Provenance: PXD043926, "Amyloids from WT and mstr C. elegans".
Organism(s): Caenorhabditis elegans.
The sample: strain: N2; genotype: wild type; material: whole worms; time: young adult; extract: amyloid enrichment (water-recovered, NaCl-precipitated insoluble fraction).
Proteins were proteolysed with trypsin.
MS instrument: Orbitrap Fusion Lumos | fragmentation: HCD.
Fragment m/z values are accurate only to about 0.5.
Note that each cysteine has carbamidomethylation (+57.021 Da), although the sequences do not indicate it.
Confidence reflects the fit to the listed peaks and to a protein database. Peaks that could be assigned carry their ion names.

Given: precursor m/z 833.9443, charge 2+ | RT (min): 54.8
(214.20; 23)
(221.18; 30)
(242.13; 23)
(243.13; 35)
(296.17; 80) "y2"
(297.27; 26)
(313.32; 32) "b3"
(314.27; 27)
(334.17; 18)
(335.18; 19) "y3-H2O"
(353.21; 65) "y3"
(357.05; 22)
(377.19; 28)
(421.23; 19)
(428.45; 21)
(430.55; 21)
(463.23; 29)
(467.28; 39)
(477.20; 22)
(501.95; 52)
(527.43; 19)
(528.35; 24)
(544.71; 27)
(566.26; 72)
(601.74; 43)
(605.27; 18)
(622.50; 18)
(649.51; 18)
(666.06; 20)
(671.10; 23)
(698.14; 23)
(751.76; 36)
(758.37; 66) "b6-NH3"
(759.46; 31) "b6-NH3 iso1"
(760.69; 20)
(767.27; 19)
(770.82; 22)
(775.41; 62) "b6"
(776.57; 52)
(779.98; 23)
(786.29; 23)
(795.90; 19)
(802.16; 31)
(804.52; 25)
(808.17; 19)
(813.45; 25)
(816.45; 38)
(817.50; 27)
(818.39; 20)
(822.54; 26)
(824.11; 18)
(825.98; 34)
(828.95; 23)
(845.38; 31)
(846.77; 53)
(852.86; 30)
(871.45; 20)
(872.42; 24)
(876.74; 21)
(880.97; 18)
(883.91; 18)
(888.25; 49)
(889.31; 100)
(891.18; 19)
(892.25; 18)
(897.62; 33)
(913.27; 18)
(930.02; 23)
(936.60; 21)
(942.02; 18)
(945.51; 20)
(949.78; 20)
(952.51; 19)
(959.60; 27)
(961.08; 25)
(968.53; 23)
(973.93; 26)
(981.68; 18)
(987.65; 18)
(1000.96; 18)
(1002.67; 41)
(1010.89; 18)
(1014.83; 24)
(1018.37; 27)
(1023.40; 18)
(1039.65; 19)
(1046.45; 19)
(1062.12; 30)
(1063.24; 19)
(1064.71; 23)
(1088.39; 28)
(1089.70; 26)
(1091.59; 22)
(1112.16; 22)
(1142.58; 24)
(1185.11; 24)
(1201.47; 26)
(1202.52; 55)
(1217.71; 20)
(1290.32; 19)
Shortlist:
1. IAQYQK[Carbamyl]IIEALGYN	90%
Mods: carbamylation on K6
Elemental formula: C76H119N19O23
Calculated mass: 1665.8726 Da
Mass error: +0.9 ppm
Matched intensity: 13%
Cleavages seen: 4 of 13
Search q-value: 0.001
From protein: Large ribosomal subunit protein uL13 (rpl-13A, Q27389)
Species: Caenorhabditis elegans
Observed mass: 1665.874 Da
Order taken from the database: I1-Q3, Y4-K6, I7-L11, Y13-N14